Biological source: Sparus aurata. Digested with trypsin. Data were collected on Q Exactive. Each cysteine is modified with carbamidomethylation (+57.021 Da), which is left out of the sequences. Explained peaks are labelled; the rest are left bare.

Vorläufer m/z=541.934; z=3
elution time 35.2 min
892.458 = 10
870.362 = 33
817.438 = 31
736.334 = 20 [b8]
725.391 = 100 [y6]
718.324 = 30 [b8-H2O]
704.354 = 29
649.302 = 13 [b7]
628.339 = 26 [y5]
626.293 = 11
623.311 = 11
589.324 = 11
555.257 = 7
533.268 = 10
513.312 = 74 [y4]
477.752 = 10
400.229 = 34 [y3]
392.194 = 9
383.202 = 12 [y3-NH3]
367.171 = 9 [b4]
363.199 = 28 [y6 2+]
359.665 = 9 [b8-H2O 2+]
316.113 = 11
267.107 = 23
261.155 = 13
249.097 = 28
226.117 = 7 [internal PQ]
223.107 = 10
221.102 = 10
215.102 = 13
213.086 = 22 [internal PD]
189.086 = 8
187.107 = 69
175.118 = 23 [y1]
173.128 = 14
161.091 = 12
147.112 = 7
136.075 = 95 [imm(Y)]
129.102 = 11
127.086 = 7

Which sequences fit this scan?
ATHGPGQSYPDLPQR - 99%
Looks chimeric with: DVDEAYMNK [z=2] - 147.11 is y1; 215.10 is b2; 261.16 is y2; 392.19 is y3; 555.26 is y4; 626.29 is y5; 870.36 is y7